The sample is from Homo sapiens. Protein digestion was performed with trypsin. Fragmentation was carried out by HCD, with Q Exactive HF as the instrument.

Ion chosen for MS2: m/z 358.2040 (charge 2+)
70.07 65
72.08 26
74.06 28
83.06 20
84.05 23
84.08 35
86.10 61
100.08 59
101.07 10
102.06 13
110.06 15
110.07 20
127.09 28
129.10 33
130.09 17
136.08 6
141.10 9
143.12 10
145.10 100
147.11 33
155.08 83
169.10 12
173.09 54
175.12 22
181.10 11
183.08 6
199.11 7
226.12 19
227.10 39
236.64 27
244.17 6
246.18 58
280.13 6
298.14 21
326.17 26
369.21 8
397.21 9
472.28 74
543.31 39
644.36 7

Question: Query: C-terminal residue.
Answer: K, lysine.

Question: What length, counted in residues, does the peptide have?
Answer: Residues: 7.

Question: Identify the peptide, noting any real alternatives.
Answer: ATAPEVK
Assignment confidence: very strong, 99%

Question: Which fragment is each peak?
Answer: 70.07 P immonium, 72.08 V immonium, 74.06 T immonium, 84.05 E-H2O immonium, 84.08 K-NH3 immonium, 102.06 E immonium, 129.10 y1-H2O, 130.09 y1-NH3, 141.10 int(AP-CO), 145.10 a2, 147.11 y1, 155.08 b2-H2O, 169.10 int(AP), 173.09 b2, 199.11 int(PE-CO), 226.12 b3-H2O, 227.10 int(PE), 236.64 y4 2+, 246.18 y2, 280.13 int(APE-H2O), 298.14 int(APE), 326.17 int(PEV), 397.21 int(APEV), 472.28 y4, 543.31 y5, 644.36 y6

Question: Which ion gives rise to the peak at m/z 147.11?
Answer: At m/z 147.11: y1, corresponding to the last residue (K), charge 1+.